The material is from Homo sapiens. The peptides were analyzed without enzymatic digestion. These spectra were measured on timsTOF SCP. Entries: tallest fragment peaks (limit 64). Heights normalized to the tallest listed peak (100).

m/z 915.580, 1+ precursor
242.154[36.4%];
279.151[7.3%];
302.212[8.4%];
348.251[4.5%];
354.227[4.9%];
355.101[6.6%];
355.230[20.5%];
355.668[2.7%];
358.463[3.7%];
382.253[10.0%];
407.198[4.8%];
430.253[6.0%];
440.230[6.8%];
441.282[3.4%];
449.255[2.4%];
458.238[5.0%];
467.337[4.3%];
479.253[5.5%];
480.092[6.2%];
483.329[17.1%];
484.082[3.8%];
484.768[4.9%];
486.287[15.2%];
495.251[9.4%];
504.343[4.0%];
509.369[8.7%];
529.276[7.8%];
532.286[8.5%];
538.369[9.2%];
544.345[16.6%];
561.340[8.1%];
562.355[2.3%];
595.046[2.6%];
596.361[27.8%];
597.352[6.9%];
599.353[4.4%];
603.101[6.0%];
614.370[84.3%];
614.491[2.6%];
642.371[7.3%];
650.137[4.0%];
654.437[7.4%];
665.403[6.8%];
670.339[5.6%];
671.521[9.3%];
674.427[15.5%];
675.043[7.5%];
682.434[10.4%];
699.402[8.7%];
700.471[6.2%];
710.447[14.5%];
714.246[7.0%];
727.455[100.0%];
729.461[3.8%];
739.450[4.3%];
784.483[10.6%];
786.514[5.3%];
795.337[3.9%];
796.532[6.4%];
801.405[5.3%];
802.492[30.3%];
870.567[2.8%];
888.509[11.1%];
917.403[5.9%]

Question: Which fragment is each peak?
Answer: 727.455 b6, 614.370 b5, 242.154 b2, 802.492 y7, 596.361 b5-H2O, 355.230 b3, 483.329 b4, 674.427 y6, 710.447 b6-NH3, 784.483 b7, 302.212 y3, 561.340 y5, 597.352 b5-NH3, 430.253 internal-KMIG

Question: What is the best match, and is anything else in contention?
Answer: LQLKMIGI (firm)

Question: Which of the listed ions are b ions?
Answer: b2, b3, b4, b5, b6 and b7.

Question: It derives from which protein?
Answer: T-complex protein 1 subunit eta (CCT7, Q99832), residues 190 to 197.